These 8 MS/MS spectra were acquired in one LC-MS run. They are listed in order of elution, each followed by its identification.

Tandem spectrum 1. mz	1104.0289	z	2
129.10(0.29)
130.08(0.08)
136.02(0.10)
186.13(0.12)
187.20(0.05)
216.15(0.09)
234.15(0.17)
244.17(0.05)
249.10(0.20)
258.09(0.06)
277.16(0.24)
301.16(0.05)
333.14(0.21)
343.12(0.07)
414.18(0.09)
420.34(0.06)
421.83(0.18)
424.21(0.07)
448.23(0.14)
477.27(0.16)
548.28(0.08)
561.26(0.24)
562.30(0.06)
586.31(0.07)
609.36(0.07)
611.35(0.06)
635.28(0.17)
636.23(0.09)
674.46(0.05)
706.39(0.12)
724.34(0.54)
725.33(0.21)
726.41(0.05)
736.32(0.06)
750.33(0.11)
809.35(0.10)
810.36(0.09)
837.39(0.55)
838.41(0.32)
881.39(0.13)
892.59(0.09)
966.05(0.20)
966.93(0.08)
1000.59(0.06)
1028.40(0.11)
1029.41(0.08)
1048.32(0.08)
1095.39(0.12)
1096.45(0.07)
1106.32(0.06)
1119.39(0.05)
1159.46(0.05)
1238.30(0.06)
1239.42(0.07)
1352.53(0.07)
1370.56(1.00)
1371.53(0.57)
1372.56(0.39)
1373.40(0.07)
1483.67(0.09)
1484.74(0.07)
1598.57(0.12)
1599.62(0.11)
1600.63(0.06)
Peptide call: IYFGKDIPNMFMDSAGSVSK 99%
PTMs: none
Error: -0.3 ppm
Bonds covered: 15 of 19
Peak annotations:
| m/z | ion |
|---|---|
| 234.15 | y2 |
| 333.14 | y3 |
| 420.34 | y4 |
| 477.27 | y5 |
| 548.28 | y6 |
| 635.28 | y7 |
| 750.33 | y8 |
| 881.39 | y9 |
| 1028.40 | y10 |
| 1159.46 | y11 |
| 1370.56 | y13 |
| 1483.67 | y14 |
| 1598.57 | y15 |
| 892.59 | y17^2+ |
| 966.05 | y18^2+ |
| 277.16 | b2 |
| 424.21 | b3 |
| 609.36 | b5 |
| 724.34 | b6 |
| 837.39 | b7 |
| 129.10 | y1-18 |
| 216.15 | y2-18 |
| 1352.53 | y13-18 |
| 706.39 | b6-18 |
| 249.10 | a2 |
| 809.35 | a7 |
| 136.02 | Imm-Y |
| 636.23 | y7 isotope |
| 725.33 | b6 isotope |
| 838.41 | b7 isotope |
| 1029.41 | y10 isotope |
| 1371.53 | y13 isotope |
| 1484.74 | y14 isotope |
| 1599.62 | y15 isotope |

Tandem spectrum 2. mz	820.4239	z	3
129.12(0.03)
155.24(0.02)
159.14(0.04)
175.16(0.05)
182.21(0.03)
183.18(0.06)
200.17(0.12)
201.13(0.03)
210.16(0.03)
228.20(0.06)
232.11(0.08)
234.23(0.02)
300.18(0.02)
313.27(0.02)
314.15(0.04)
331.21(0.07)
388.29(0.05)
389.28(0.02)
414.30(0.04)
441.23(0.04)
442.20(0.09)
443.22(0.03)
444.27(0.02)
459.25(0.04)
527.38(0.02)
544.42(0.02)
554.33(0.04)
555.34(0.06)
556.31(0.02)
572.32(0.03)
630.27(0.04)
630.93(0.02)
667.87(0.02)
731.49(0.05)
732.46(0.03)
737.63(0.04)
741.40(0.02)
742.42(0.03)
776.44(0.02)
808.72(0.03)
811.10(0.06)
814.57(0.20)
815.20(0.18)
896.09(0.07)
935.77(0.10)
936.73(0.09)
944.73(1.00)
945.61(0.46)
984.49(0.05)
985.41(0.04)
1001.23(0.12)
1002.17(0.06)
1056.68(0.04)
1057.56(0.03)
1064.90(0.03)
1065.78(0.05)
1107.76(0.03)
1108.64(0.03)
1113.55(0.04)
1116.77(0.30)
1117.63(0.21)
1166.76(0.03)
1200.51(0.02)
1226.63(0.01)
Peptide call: QVCQLPGLFSYAQHIASIDGRR 85%
Peak annotations:
| m/z | ion |
|---|---|
| 175.16 | y1 |
| 388.29 | y3 |
| 737.63 | y13^2+ |
| 811.10 | y14^2+ |
| 896.09 | y16^2+ |
| 944.73 | y17^2+ |
| 1001.23 | y18^2+ |
| 1116.77 | y20^2+ |
| 228.20 | b2 |
| 459.25 | b4 |
| 572.32 | b5 |
| 935.77 | y17-18^2+ |
| 210.16 | b2-18 |
| 441.23 | b4-18 |
| 442.20 | b4-17 |
| 554.33 | b5-18 |
| 555.34 | b5-17 |
| 200.17 | a2 |
| 814.57 | precursor-18^3+ |
| 389.28 | y3 isotope |
| 443.22 | b4-17 isotope |
| 556.31 | b5-17 isotope |

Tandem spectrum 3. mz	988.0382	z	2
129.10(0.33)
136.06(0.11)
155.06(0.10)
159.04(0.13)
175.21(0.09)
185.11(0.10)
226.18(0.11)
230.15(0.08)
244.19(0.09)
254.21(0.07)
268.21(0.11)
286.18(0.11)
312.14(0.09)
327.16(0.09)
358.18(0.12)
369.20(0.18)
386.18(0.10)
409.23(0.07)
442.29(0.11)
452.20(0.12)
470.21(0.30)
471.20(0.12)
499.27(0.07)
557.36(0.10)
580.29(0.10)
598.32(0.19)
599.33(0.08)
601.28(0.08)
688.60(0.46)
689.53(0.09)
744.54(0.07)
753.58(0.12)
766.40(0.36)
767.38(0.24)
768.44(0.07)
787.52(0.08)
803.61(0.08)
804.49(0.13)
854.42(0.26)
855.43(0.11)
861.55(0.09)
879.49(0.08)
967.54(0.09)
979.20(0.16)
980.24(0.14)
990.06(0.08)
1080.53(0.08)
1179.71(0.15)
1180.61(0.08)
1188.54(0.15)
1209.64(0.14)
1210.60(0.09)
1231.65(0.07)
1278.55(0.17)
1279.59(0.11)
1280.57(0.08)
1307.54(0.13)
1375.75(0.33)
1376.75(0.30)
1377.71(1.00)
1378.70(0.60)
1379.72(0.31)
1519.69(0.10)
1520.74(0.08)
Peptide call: GPVDTKPSNSLIPFLSFR 99%
PTMs: none
Error: +2.2 ppm
Bonds covered: 9 of 17
Peak annotations:
| m/z | ion |
|---|---|
| 175.21 | y1 |
| 409.23 | y3 |
| 766.40 | y6 |
| 879.49 | y7 |
| 1377.71 | y12 |
| 753.58 | y13^2+ |
| 155.06 | b2 |
| 254.21 | b3 |
| 369.20 | b4 |
| 470.21 | b5 |
| 598.32 | b6 |
| 1209.64 | b12 |
| 744.54 | y13-18^2+ |
| 452.20 | b5-18 |
| 580.29 | b6-18 |
| 226.18 | a3 |
| 442.29 | a5 |
| 861.55 | y15^2+ or y7-18 |
| 979.20 | precursor-18^2+ |
| 471.20 | b5 isotope |
| 599.33 | b6 isotope |
| 1210.60 | b12 isotope |
| 1378.70 | y12 isotope |

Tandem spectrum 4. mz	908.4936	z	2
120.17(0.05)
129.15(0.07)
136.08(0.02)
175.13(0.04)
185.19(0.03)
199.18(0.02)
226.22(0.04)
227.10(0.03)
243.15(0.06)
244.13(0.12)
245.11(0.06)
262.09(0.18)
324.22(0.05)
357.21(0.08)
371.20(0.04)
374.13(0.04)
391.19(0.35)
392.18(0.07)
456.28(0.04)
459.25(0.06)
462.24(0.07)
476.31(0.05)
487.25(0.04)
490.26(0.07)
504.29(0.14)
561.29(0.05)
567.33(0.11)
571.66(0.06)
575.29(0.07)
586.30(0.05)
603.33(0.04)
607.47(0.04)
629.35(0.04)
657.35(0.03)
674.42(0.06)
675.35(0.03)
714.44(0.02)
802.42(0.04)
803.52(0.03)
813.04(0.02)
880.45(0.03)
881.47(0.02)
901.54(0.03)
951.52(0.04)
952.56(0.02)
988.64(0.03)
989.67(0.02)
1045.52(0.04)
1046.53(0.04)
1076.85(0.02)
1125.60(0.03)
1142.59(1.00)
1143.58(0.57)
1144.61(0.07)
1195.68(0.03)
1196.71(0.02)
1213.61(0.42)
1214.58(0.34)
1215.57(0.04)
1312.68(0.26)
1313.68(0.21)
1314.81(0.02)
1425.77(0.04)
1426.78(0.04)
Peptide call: FNEIVAPGSVQCLAVLR 90%
Peak annotations:
| m/z | ion |
|---|---|
| 175.13 | y1 |
| 802.42 | y7 |
| 901.54 | y8 |
| 988.64 | y9 |
| 1045.52 | y10 |
| 1213.61 | y12 |
| 607.47 | y12^2+ |
| 1312.68 | y13 |
| 1425.77 | y14 |
| 262.09 | b2 |
| 391.19 | b3 |
| 504.29 | b4 |
| 603.33 | b5 |
| 1195.68 | y12-18 |
| 244.13 | b2-18 |
| 374.13 | b3-17 |
| 487.25 | b4-17 |
| 586.30 | b5-17 |
| 476.31 | a4 |
| 575.29 | a5 |
| 1142.59 | y11 or b11 |
| 392.18 | b3 isotope |
| 989.67 | y9 isotope |
| 1214.58 | y12 isotope |
| 1313.68 | y13 isotope |
| 1426.78 | y14 isotope |

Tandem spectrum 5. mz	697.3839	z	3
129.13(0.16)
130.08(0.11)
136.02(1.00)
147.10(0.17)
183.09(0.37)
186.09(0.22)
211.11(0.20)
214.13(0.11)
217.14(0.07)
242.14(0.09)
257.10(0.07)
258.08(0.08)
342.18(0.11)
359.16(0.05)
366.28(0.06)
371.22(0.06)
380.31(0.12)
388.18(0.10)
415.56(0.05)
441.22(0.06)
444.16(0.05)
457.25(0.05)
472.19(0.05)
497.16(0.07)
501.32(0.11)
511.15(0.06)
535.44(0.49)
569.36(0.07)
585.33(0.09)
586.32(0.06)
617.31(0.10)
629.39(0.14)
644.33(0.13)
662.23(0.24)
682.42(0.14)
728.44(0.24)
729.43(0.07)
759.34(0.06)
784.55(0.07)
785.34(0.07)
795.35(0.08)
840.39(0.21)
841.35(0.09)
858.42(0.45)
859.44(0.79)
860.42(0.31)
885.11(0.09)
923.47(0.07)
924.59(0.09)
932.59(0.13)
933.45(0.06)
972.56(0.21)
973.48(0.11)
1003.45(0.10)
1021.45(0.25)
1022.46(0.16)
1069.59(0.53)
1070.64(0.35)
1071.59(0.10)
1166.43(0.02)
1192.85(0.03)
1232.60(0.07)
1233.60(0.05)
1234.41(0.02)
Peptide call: EGKEFAPVYPIMVQLLQK 99%
PTMs: none
Error: +0.8 ppm
Bonds covered: 12 of 17
Peak annotations:
| m/z | ion |
|---|---|
| 147.10 | y1 |
| 388.18 | y3 |
| 501.32 | y4 |
| 629.39 | y5 |
| 728.44 | y6 |
| 859.44 | y7 |
| 972.56 | y8 |
| 1069.59 | y9 |
| 535.44 | y9^2+ |
| 1232.60 | y10 |
| 617.31 | y10^2+ |
| 444.16 | b4 |
| 662.23 | b6 |
| 759.34 | b7 |
| 380.31 | b7^2+ |
| 858.42 | b8 |
| 1021.45 | b9 |
| 511.15 | b9^2+ |
| 795.35 | b14^2+ |
| 257.10 | y2-18 |
| 258.08 | y2-17 |
| 371.22 | y3-17 |
| 644.33 | b6-18 |
| 840.39 | b8-18 |
| 1003.45 | b9-18 |
| 136.02 | Imm-Y |
| 729.43 | y6 isotope |
| 860.42 | y7 isotope |
| 973.48 | y8 isotope |
| 1022.46 | b9 isotope |
| 1070.64 | y9 isotope |
| 1233.60 | y10 isotope |

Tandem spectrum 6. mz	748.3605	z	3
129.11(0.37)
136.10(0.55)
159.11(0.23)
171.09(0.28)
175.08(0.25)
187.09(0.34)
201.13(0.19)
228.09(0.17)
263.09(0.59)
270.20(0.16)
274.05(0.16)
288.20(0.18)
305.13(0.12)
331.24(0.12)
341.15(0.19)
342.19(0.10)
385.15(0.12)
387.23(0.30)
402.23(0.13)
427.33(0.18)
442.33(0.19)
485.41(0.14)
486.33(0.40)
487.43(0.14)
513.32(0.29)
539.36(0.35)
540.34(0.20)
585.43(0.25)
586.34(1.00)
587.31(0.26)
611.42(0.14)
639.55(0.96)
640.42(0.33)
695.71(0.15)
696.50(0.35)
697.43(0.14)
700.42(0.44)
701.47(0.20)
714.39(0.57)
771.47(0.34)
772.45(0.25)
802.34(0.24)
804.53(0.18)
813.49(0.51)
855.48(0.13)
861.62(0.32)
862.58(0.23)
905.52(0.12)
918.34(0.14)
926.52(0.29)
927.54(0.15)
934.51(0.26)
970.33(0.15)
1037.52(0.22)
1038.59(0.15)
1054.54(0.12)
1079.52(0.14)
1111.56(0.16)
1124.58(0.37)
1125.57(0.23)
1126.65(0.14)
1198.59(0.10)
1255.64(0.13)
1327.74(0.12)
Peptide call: GESLADSVQTMSCYADVVVLR 90%
Peak annotations:
| m/z | ion |
|---|---|
| 175.08 | y1 |
| 288.20 | y2 |
| 387.23 | y3 |
| 486.33 | y4 |
| 585.43 | y5 |
| 700.42 | y6 |
| 771.47 | y7 |
| 934.51 | y8 |
| 1037.52 | y9 |
| 1124.58 | y10 |
| 1255.64 | y11 |
| 187.09 | b2 |
| 274.05 | b3 |
| 270.20 | y2-18 |
| 159.11 | a2 |
| 136.10 | Imm-Y |
| 487.43 | y4 isotope |
| 701.47 | y6 isotope |
| 1038.59 | y9 isotope |
| 1125.57 | y10 isotope |

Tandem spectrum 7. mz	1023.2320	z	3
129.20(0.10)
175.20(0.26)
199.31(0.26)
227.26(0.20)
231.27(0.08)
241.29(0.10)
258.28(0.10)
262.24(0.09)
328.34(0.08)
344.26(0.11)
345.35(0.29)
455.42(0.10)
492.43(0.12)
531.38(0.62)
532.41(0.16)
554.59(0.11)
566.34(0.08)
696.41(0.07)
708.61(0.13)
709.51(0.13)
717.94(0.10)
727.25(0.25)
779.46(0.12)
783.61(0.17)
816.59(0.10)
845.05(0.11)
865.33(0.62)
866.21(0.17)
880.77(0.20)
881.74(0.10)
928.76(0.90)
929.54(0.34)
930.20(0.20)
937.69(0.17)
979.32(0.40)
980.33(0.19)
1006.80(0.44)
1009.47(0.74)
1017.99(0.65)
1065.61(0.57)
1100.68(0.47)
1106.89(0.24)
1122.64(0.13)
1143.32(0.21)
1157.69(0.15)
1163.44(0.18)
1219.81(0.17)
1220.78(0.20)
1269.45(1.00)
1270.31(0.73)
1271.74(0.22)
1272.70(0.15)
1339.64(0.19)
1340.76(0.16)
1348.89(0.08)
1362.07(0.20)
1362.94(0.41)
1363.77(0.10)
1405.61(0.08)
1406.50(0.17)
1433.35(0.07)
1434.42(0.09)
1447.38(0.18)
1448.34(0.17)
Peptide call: TRTGDVLLAEPADFESLLLSRPVLEGLR 90%
PTMs: none
Error: +0.9 ppm
Bonds covered: 11 of 27
Peak annotations:
| m/z | ion |
|---|---|
| 175.20 | y1 |
| 345.35 | y3 |
| 783.61 | y7 |
| 727.25 | y13^2+ |
| 865.33 | y15^2+ |
| 1006.80 | y18^2+ |
| 1106.89 | y20^2+ |
| 1163.44 | y21^2+ |
| 1219.81 | y22^2+ |
| 1269.45 | y23^2+ |
| 937.69 | y26^3+ |
| 258.28 | b2 |
| 531.38 | b5 |
| 1339.64 | b13 |
| 1143.32 | b21^2+ |
| 1447.38 | b27^2+ |
| 328.34 | y3-17 |
| 1348.89 | y12-17 |
| 241.29 | b2-17 |
| 532.41 | b5 isotope |
| 1340.76 | b13 isotope |

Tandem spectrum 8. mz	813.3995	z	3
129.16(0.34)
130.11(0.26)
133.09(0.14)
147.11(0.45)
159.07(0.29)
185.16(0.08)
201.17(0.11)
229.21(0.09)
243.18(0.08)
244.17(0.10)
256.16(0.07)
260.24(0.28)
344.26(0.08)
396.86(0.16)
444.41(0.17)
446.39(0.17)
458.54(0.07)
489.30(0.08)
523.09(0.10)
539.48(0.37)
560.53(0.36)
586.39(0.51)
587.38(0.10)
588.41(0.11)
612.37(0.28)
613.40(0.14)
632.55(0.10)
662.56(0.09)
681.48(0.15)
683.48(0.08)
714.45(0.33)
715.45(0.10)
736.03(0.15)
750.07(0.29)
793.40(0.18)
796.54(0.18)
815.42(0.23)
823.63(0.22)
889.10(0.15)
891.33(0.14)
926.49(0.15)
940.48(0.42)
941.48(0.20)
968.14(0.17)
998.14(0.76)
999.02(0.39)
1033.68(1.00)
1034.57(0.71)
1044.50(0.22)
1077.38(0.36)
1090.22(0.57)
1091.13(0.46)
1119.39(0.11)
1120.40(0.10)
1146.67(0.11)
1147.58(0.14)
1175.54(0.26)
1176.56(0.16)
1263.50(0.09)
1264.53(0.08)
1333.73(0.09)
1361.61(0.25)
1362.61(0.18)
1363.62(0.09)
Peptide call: VRGPEYLTQMWHFMCDALIK 90%
Peak annotations:
| m/z | ion |
|---|---|
| 147.11 | y1 |
| 260.24 | y2 |
| 444.41 | y4 |
| 793.40 | y7 |
| 940.48 | y8 |
| 1077.38 | y9 |
| 539.48 | y9^2+ |
| 1263.50 | y10 |
| 632.55 | y10^2+ |
| 256.16 | b2 |
| 815.42 | b7 |
| 458.54 | b8^2+ |
| 1044.50 | b9 |
| 523.09 | b9^2+ |
| 1175.54 | b10 |
| 588.41 | b10^2+ |
| 1361.61 | b11 |
| 681.48 | b11^2+ |
| 750.07 | b12^2+ |
| 823.63 | b13^2+ |
| 889.10 | b14^2+ |
| 998.14 | b16^2+ |
| 1033.68 | b17^2+ |
| 1090.22 | b18^2+ |
| 1146.67 | b19^2+ |
| 243.18 | y2-17 |
| 159.07 | Imm-W |
| 941.48 | y8 isotope |
| 1176.56 | b10 isotope |
| 1264.53 | y10 isotope |
| 1362.61 | b11 isotope |

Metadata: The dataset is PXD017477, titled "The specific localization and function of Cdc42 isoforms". Species sampled: Homo sapiens. The study asks whether the two splice isoforms of CDC42, the ubiquitous (CDC42u) and the brain isoform (CDC42b), bind different partners. GFP-tagged constitutively active forms of each isoform, and a GFP-only control, were expressed in HEK cells and pulled down with GFP-Trap beads. Co-precipitated proteins were identified by LC-MS/MS with 4 replicates per condition. Conditions of this sample: strain: HEK; material: cell lysate; extract: GFP-Trap immunoprecipitation, on-bead trypsin/LysC digest; time: 2 days after transfection. The peptides result from digestion with trypsin. MS2 spectra: HCD, acquired on Orbitrap Fusion. Low-resolution MS/MS; allow 0.5 m/z on fragment masses.